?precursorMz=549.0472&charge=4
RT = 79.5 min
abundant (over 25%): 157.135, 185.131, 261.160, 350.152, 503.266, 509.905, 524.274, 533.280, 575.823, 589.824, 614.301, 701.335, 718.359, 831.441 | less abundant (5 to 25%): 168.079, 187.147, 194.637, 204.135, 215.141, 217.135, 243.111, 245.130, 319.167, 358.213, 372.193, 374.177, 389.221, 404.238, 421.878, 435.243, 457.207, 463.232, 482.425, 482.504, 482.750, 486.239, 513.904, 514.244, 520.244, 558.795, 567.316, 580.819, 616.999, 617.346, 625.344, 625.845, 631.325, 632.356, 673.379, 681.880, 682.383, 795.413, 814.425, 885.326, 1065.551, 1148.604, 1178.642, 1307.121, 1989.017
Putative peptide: ALPGHLK[+58.0055]PFETLLSQNQGGK - 0.65
Fragment matches: a2 at 157.135, b2 at 185.131, int(TL-CO) at 187.147, y2 at 204.135, int(TL) at 215.141, int(PF-CO) at 217.135, int(QN) at 243.111, int(PF) at 245.130, y3 at 261.160, y4-NH3 at 372.193, int(PFE) at 374.177, y4 at 389.221, y5-NH3 at 486.239, y5 at 503.266, y6-NH3 at 614.301, b11^2 at 625.344, b11^2 13C at 625.845, y6 at 631.325, b12-NH3^2 at 673.379, b12^2 at 681.880, b12^2 13C at 682.383, y7-NH3 at 701.335, y7 at 718.359, y8-NH3 at 814.425, y8 at 831.441

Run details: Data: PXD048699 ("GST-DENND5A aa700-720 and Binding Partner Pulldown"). Sampled organism(s): Rattus norvegicus. enzyme=trypsin. Mass spectrometer used: Orbitrap Fusion.